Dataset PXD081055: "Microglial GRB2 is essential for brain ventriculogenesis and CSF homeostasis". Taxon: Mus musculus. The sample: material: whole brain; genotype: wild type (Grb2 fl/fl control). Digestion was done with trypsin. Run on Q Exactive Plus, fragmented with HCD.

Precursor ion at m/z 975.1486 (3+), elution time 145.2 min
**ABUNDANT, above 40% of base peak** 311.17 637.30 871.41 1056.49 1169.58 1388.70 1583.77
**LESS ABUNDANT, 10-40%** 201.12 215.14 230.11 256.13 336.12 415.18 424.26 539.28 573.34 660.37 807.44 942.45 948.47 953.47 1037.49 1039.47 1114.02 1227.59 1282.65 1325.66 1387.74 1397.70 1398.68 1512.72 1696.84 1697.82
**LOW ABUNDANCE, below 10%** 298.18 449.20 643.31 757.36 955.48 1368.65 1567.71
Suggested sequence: ATTPVNIDSQ[Deamidated]AQLADDILNAPHPDMFK
P(correct): 70%
Alternatives: ATTPVN[Deamidated]IDSQAQLADDILNAPHPDMFK 10%; ATTPVNIDSQAQLADDILNAPHPDMFK at M+1 10%; ATTPVNIDSQAQ[Deamidated]LADDILNAPHPDMFK 10%
Protein match: Regulator of G-protein signaling 12 (Rgs12, Q8CGE9)
Protein's organism: Mus musculus
Neutral mass: 2922.424 Da
Labelled peaks, taking the likeliest candidate: 256.13 (b3-18) | 298.18 (int. TPV) | 311.17 (int. PVN) | 415.18 (int. LADD) | 424.26 (int. PVNI) | 539.28 (int. PVNID) | 637.30 (y5) | 871.41 (y7) | 942.45 (y8) | 948.47 (y17^2) | 1039.47 (y9-17) | 1056.49 (y9) | 1114.02 (y20^2) | 1169.58 (y10) | 1227.59 (b12) | 1282.65 (y11) | 1325.66 (y24^2) | 1397.70 (y12) | 1512.72 (y13) | 1583.77 (y14) | 1696.84 (y15)